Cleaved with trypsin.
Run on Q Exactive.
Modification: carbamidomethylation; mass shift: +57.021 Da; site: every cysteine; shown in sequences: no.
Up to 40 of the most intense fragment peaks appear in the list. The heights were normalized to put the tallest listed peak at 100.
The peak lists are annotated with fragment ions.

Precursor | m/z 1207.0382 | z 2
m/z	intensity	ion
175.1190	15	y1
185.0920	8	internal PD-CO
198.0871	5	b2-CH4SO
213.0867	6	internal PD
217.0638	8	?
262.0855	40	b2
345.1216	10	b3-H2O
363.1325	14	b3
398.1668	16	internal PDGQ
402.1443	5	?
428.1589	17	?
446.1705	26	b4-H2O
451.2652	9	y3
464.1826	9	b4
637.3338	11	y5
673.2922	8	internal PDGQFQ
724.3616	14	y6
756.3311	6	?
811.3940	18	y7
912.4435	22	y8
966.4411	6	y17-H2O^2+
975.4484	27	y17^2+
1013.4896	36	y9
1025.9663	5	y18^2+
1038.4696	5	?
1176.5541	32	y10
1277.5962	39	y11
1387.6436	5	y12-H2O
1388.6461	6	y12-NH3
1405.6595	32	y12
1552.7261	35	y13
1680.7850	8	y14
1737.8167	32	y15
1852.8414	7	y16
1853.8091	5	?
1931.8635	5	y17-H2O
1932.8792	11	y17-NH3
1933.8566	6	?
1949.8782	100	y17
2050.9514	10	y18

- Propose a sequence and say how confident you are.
  M[+15.9949]NTTPDGQFQTYTTSSGEYIR (almost certain, 99%)

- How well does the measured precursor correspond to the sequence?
  From the calculated m/z, 1207.0343, an error of +3.3 ppm follows.

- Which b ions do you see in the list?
  b2, b3 and b4.

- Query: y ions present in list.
  y1, y3, y5, y6, y7, y8, y9, y10, y11, y12, y13, y14, y15, y16, y17 and y18.

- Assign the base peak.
  The annotation at m/z 1949.8782 is y17, which stands for the last 17 residues (PDGQFQTYTTSSGEYIR), charge 1+.